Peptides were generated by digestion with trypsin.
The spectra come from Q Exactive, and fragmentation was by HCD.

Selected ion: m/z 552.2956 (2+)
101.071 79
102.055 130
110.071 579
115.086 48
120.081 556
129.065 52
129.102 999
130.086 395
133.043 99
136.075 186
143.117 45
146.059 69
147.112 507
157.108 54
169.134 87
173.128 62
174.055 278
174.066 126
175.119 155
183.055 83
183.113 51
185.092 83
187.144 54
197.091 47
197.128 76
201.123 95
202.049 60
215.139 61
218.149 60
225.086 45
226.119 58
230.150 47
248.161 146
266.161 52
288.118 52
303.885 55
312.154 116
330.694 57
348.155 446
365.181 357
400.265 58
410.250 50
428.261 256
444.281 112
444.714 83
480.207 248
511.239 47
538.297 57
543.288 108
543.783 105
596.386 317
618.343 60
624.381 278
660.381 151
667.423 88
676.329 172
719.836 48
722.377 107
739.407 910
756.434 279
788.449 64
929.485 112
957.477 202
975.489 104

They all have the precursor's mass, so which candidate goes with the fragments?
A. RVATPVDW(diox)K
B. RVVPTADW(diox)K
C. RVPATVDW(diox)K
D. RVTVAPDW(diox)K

RVATPVDW(diox)K (A). Match counts for b and y ions: 8 for A, 6 for B, 6 for C and 6 for D.

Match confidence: highly likely, 90%
Matched peaks:
129.102: y1-H2O
130.086: y1-NH3
147.112: y1
169.134: internal PV-CO
197.128: internal PV
312.154: internal PVD
348.155: y2-NH3
365.181: y2
400.265: a4
410.250: b4-H2O
428.261: b4
480.207: y3
543.288: precursor-H2O++
543.783: precursor-NH3++
596.386: a6
624.381: b6
676.329: y5
722.377: b7-NH3
739.407: b7
929.485: a8
957.477: b8